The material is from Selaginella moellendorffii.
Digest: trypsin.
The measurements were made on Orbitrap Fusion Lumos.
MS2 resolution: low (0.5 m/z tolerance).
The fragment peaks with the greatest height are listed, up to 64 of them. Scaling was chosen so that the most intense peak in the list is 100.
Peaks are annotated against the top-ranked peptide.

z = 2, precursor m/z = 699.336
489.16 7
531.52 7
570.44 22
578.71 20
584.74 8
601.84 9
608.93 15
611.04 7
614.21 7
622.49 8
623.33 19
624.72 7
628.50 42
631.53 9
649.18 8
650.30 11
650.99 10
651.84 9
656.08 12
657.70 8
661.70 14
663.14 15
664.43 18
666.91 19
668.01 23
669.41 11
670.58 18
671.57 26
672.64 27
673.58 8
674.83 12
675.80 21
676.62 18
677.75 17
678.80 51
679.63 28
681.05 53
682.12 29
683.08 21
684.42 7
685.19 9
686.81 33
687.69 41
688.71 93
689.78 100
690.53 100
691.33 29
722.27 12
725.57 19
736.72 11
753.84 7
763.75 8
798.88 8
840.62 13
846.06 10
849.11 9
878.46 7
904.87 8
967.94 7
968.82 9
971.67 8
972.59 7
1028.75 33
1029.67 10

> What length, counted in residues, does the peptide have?
14 residues.

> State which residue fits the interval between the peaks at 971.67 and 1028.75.
Gap: 57.08 | Match: glycine (G) | Residue mass: 57.02

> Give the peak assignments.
{"531.52": "y5+", "628.50": "y12++", "725.57": "y7+", "840.62": "y8+", "971.67": "y9+", "1028.75": "y10+", "1029.67": "y10+ M+1"}

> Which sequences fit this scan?
AAVQGMDGHELGGR (99%)

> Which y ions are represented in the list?
y5, y7, y8, y9, y10 and y12.

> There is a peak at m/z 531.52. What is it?
The peak at m/z 531.52 comes from y5+, that is, the last 5 residues (ELGGR), charge 1+.

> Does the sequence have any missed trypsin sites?
No site was missed.

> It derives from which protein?
RRM domain-containing protein (SELMODRAFT_140819, D8QSR9), residues 66 to 79; the same sequence is also encoded elsewhere (other genes: 1).